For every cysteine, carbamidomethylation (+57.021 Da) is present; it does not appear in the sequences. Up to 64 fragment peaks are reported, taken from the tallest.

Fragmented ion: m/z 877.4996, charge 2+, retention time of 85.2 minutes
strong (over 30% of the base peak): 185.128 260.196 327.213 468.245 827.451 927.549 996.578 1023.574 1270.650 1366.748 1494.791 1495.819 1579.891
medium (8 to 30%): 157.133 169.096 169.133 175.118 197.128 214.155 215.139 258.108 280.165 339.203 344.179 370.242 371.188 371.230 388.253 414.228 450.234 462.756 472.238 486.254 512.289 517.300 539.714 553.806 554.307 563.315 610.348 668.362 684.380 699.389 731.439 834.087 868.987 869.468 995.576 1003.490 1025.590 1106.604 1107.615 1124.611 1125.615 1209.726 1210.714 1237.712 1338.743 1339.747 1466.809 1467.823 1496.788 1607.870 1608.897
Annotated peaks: 260.20 -> y2; 388.25 -> y3; 517.30 -> y4; 731.44 -> y6; 927.55 -> y8; 327.21 -> b3; 699.39 -> b6; 827.45 -> b7; 414.23 -> b7++; 462.76 -> b8++; 1023.57 -> b9; 512.29 -> b9++; 1124.61 -> b10; 1237.71 -> b11; 1366.75 -> b12; 1494.79 -> b13; 1607.87 -> b14; 370.24 -> y3-H2O; 371.23 -> y3-NH3; 554.31 -> b5-NH3; 1106.60 -> b10-H2O; 553.81 -> b10-H2O++; 610.35 -> b11-H2O++; 995.58 -> a9; 1338.74 -> a12; 1466.81 -> a13; 1579.89 -> a14; 868.99 -> parent-NH3++; 169.13 -> PV-CO internal; 197.13 -> PV internal; 215.14 -> TL internal; 258.11 -> EQ internal; 344.18 -> TLE internal; 472.24 -> TLEQ internal; 668.36 -> PVTLEQ internal; 1107.62 -> b10-H2O M+1; 1125.62 -> b10 M+1; 1339.75 -> a12 M+1; 1467.82 -> a13 M+1
Proposed peptide: AVRPFQQPVTLEQIK, confident
PTMs: none
Calculated mass: 1752.9887 Da
Error: -2.3 ppm
Bonds covered: 10 of 14
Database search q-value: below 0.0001
Protein match: EVE domain-containing protein (SPO3857, Q5LLR4)
Location: 88-102
Taxon: Ruegeria pomeroyi
Precursor neutral mass: 1752.985 Da
Order not shown by the fragments: A1-R3, P4-Q6

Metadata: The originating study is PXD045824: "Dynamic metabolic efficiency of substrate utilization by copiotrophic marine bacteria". The study covers Alteromonas macleodii and Ruegeria pomeroyi DSS-3. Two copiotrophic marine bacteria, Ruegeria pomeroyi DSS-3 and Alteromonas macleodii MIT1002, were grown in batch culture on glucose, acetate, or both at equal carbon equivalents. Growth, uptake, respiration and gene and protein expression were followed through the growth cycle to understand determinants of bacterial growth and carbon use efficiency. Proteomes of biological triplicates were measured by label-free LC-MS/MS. Conditions of this sample: strain: DSS-3; material: cells; medium: acetate. Protein digestion was performed with trypsin. MS used: Orbitrap Fusion.